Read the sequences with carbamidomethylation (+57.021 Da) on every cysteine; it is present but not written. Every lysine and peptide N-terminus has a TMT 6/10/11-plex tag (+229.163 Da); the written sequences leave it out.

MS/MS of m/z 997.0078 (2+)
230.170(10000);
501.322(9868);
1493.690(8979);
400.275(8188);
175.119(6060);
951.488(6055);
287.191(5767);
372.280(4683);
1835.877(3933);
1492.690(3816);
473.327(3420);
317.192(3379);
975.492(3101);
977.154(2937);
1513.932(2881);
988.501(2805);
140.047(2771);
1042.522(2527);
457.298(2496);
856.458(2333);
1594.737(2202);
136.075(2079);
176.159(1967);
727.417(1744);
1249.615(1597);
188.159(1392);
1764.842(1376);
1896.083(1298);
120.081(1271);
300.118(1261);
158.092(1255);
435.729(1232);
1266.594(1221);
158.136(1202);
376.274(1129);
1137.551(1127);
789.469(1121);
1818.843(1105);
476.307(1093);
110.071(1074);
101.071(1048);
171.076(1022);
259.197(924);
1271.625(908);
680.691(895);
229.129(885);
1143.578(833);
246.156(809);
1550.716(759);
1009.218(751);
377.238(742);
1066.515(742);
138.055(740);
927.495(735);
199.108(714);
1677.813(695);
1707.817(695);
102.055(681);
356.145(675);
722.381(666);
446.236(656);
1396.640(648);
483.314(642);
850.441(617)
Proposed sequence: GLTPEEADTQYLEAAR, probability 0.99
Modifications: only the fixed ones
Explained intensity: 62%
Protein match: FERM domain-containing protein (NEMVEDRAFT_v1g21807, A7SJJ3)
Measured neutral mass: 1992.001 Da
Identified fragments:
  101.071 Q immonium
  102.055 E immonium
  136.075 Y immonium
  158.092 y1-NH3
  175.119 y1
  199.108 internal TP
  229.129 y2-NH3
  230.170 cleaved tag
  246.156 y2
  259.197 a1
  287.191 b1
  317.192 y3
  356.145 internal PEE
  372.280 a2
  400.275 b2
  446.236 y4
  473.327 a3
  483.314 b3-H2O
  501.322 b3
  722.381 y6
  727.417 b5
  850.441 y7
  856.458 b6
  927.495 b7
  951.488 y8
  988.501 prec-NH3++
  1042.522 b8
  1066.515 y9
  1137.551 y10
  1143.578 b9
  1266.594 y11
  1271.625 b10
  1492.690 y13

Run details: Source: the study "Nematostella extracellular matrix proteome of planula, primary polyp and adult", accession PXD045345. Material from Nematostella vectensis was analysed. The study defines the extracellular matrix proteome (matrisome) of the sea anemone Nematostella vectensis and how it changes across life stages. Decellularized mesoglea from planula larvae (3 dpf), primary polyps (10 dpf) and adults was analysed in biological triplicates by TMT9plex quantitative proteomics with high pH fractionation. Conditions of this sample: material: decellularized mesoglea (extracellular matrix). Digestion: trypsin. Spectra were acquired on Q Exactive.